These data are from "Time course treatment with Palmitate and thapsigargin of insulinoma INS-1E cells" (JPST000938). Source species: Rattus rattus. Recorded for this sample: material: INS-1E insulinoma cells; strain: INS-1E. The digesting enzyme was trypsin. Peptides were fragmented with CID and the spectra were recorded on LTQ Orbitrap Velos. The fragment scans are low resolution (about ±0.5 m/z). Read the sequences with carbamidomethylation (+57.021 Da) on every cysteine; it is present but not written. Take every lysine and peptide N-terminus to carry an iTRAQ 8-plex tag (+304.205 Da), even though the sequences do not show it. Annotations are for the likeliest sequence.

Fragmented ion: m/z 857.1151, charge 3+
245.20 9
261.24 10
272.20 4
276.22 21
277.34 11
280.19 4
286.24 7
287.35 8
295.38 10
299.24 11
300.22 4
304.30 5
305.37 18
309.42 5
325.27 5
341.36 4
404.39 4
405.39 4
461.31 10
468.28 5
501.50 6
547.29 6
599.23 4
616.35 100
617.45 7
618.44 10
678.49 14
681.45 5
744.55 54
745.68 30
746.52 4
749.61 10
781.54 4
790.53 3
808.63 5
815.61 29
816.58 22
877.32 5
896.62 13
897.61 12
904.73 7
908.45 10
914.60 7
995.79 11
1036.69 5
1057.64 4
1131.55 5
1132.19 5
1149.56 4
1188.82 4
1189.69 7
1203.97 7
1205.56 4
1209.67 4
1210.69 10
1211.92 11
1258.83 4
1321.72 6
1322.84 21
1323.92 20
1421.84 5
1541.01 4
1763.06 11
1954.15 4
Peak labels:
276.22 y2 +TR
404.39 y3 +Q
616.35 y5 +PD
744.55 y6 +Q
815.61 y7 +A
914.60 y8 +V
678.49 b3 +M(ox)LI
749.61 b4 +A
896.62 b5 +M(ox)
995.79 b6 +V
1209.67 b8 +DV
1322.84 b9 +I
1541.01 b11 +FA
1954.15 b15
501.50 y4-H2O
904.73 b14-H2O++
617.45 y5 13C
745.68 y6 13C
1323.92 b9 13C
Candidates:
1. M(ox)LIAM(ox)VDVIFADVAQPDQTR | 99%
Theoretical neutral mass: 2568.3235 Da; Precursor mass error: +0.0 ppm; Intensity explained: 54%; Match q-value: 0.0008; Source protein: rRNA 2'-O-methyltransferase fibrillarin (Fbl, P22509); Location: 231-250; Observed mass: 2568.323 Da; Stretches of unproven order: M1-I3, D7-V8, F10-A11, P16-D17, T19-R20